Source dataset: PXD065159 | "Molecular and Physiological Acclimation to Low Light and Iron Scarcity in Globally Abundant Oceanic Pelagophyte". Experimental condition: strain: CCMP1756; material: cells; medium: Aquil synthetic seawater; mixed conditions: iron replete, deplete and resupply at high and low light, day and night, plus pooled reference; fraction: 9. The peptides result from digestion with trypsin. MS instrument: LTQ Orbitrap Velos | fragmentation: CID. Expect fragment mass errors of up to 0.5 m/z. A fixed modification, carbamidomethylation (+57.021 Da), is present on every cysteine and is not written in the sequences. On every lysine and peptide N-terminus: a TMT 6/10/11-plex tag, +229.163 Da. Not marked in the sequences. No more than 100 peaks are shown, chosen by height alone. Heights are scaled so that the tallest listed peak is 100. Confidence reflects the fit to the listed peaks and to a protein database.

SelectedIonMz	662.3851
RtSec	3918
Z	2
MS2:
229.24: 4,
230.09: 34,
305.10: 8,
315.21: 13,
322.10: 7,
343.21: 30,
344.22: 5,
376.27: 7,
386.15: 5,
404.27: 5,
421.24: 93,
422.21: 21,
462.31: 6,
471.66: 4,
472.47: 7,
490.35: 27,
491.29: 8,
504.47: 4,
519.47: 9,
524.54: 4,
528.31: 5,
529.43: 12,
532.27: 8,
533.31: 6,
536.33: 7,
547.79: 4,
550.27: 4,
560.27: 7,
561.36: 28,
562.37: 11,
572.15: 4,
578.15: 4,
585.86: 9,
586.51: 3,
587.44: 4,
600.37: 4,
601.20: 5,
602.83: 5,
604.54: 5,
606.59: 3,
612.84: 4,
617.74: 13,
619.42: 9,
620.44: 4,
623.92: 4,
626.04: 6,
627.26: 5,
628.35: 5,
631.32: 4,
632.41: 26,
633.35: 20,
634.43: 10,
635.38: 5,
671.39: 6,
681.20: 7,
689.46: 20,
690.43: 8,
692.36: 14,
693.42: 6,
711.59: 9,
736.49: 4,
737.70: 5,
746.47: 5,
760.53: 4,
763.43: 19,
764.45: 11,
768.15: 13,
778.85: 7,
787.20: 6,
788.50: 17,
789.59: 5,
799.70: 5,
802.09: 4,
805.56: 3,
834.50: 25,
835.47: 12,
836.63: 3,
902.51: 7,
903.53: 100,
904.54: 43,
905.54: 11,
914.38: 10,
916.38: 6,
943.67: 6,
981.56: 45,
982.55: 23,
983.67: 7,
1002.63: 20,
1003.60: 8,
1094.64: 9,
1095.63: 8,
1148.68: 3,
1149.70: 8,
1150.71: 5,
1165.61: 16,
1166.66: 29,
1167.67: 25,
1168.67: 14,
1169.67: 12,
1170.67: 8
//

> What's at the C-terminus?
Arginine (R)

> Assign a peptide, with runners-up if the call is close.
LFAAGVDVFR 99%

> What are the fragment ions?
903.53 -> b7+ | 421.24 -> y3+ | 981.56 -> y9+ | 904.54 -> b7+ iso1 | 343.21 -> b1+ | 561.36 -> b3+ | 490.35 -> b2+ | 632.41 -> b4+ | 834.50 -> y8+ | 982.55 -> y9+ iso1 | 422.21 -> y3+ iso1 | 689.46 -> b5+ | 1002.63 -> b8+ | 763.43 -> y7+ | 788.50 -> b6+ | 692.36 -> y6+ | 315.21 -> a1+ | 835.47 -> y8+ iso1 | 764.45 -> y7+ iso1 | 562.37 -> b3+ iso1 | 1149.70 -> b9+ | 1003.60 -> b8+ iso1 | 690.43 -> b5+ iso1 | 536.33 -> y4+ | 462.31 -> a2+ | 693.42 -> y6+ iso1 | 671.39 -> b5-H2O+ | 789.59 -> b6+ iso1 | 404.27 -> y3-NH3+ | 1150.71 -> b9+ iso1 | 746.47 -> y7-NH3+ | 760.53 -> a6+

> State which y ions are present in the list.
y3, y4, y6, y7, y8 and y9.

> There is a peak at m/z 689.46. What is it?
m/z 689.46 is b5+: the first 5 residues (LFAAG), charge 1+.

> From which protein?
Pyruvate kinase (PECAL_6P08570, A0A8J2WSL9), residues 81 to 90.

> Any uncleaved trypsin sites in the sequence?
No missed sites.